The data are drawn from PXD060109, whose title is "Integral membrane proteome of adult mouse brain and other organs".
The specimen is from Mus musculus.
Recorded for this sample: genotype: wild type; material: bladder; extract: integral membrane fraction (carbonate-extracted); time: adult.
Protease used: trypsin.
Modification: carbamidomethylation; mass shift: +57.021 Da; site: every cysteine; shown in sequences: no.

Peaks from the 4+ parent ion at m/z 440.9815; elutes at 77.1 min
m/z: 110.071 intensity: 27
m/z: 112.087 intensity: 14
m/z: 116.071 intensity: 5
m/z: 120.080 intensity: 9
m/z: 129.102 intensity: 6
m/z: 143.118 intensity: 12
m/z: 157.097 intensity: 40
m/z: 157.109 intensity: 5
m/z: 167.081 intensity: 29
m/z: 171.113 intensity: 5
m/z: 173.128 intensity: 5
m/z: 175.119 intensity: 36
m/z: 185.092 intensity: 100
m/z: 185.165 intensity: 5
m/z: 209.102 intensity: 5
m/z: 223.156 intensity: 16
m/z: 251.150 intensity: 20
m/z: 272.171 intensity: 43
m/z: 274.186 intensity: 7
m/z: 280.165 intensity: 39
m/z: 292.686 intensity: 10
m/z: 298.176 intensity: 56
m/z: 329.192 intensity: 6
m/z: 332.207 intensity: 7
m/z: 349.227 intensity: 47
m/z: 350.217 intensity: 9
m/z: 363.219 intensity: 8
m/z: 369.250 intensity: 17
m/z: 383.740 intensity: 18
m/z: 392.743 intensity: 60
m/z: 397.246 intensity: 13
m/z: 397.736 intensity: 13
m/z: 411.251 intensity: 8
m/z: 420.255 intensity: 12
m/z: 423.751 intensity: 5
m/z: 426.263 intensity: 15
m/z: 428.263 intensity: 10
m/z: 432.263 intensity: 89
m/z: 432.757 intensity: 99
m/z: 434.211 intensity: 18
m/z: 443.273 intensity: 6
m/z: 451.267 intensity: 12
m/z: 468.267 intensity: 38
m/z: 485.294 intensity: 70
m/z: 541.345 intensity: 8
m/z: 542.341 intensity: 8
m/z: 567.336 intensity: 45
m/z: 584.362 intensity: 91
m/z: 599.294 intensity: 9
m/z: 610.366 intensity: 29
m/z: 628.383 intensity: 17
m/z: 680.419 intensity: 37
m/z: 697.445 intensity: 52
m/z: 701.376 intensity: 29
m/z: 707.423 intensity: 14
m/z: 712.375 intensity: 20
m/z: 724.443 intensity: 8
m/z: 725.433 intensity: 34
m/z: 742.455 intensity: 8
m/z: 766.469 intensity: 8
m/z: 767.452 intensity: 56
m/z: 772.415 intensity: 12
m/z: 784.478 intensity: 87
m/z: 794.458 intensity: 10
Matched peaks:
110.071  immonium H
112.087  immonium R-NH3
157.109  y1-H2O
175.119  y1
209.102  y3-NH3++
223.156  a2
251.150  b2
274.186  y2
332.207  b3-H2O
350.217  b3
451.267  b4
599.294  b12-NH3++
701.376  y6
772.415  y7
First choice: HLVTVNGMHAPGLCVR
Assignment confidence: probable
PTMs: only the fixed ones
Calculated mass: 1759.8974 Da
Share of listed intensity explained: 13%
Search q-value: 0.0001
Protein: Prostatic spermine-binding protein (Sbp, P15501)
Protein's organism: Mus musculus
Neutral mass: 1759.897 Da
Residues the ladder does not order: H1-L2, V5-H9, P11-C14